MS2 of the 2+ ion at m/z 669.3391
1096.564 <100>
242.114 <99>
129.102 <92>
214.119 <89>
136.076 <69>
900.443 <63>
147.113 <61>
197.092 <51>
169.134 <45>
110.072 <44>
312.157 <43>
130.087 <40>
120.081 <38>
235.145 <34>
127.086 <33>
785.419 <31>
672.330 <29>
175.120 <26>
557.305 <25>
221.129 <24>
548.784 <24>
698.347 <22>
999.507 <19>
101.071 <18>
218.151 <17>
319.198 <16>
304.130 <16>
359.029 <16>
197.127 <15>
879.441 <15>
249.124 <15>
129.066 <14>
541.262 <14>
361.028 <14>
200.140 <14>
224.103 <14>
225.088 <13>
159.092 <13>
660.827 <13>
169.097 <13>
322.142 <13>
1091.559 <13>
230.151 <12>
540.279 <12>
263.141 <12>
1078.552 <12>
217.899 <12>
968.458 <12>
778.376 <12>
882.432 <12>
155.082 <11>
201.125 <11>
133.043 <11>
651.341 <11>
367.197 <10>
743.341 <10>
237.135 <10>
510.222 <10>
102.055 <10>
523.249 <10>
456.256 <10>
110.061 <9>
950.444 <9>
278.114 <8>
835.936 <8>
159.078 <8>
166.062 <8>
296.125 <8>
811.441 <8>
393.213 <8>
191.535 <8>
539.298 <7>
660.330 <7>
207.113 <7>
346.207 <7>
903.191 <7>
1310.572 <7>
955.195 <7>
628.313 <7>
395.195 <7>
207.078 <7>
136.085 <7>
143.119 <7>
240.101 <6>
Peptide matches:
* (+26)-QSPVDIDTHTAK, very likely
Calculated mass: 1336.6623 Da; Precursor mass error: +1.0 ppm; Bond coverage: 11 of 11; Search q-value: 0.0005; From protein: Carbonic anhydrase 2 (CA2, P00918); Protein positions: 28-39; Protein's organism: Homo sapiens; Stretches of unproven order: none
Fragment matches:
y1	147.113
y2	218.151
y3	319.198
y4	456.256
y5	557.305
y6	672.330
y7	785.419
y7++	393.213
y8	900.443
y9	999.507
y10	1096.564
y10++	548.784
b1	155.082
b2	242.114
b8	882.432
y1-H2O	129.102
y1-NH3	130.087
y2-H2O	200.140
y2-NH3	201.125
y5-H2O	539.298
y5-NH3	540.279
y10-H2O	1078.552
b2-H2O	224.103
b2-NH3	225.088
b3-NH3	322.142
a1	127.086
a2	214.119
prec-H2O++	660.330
prec-NH3++	660.827
internal PV-CO	169.134
internal PV	197.127
internal PVD	312.157
Q immonium	101.071
H immonium	110.072

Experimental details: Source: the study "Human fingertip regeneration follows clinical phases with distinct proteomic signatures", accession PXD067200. Taxon: Homo sapiens. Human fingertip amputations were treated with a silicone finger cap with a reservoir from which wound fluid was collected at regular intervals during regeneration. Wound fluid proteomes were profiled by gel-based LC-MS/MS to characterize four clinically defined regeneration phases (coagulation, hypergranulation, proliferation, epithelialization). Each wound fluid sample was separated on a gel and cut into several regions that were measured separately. Experimental condition: material: wound fluid; clinical group: fingertip amputation wound; treatment: silicone finger cap. Peptides were generated by digestion with trypsin. Tandem mass spectra were obtained on Q Exactive HF.